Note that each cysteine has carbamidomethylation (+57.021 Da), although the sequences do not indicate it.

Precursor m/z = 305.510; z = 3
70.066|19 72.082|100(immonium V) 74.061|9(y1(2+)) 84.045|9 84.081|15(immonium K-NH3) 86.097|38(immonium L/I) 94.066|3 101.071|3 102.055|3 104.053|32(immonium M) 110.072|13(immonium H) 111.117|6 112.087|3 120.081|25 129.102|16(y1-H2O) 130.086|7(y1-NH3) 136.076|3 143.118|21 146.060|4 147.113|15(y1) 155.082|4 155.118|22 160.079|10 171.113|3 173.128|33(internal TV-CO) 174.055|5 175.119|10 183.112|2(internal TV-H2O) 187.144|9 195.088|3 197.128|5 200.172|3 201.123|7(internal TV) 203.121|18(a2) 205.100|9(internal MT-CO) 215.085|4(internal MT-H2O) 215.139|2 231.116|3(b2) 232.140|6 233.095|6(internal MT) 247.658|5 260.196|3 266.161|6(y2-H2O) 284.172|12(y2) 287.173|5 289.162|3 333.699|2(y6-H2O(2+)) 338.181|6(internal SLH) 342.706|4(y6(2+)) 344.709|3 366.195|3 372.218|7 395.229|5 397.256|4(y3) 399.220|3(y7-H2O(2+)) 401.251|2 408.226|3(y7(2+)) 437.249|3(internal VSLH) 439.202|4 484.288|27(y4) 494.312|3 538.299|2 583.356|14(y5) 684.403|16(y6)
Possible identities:
1. VMTVSLHK, 99%
Modified residues: none
Formula: C40H71N11O11S
Theoretical neutral mass: 913.5055 Da
Matched intensity: 66%
Bonds covered: 7 of 7
Protein match: Histone deacetylase 8 (HDAC8, Q9BY41)
Residues: 195-202
Protein's organism: Homo sapiens
Measured neutral mass: 913.508 Da

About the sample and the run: organism=Homo sapiens. Note that fragmentation was by HCD.